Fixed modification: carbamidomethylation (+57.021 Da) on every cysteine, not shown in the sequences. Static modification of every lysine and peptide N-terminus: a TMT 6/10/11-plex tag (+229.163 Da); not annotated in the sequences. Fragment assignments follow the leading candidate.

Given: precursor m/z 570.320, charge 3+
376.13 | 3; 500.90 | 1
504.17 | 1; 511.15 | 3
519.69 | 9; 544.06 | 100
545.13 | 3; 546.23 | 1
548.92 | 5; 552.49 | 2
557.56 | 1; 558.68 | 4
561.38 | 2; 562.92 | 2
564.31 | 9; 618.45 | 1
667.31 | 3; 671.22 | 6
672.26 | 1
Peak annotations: 376.13 = y1, 519.69 = y6²⁺, 564.31 = prec-H2O³⁺, 667.31 = b9²⁺, 671.22 = b4, 672.26 = b4 isotope
Hits:
1. NLLTPCYNQK, strong
Cleavages seen: 2 of 9 | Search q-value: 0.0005 | Species: Mus musculus | Neutral mass: 1707.938 Da

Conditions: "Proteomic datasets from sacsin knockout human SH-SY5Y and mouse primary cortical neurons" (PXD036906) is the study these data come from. Derived from Mus musculus. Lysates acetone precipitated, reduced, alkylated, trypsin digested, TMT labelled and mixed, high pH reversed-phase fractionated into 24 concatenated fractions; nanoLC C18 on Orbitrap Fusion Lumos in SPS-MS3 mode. Enzyme: trypsin. MS2 fragmentation method: CID. Fragment m/z values are accurate only to about 0.5.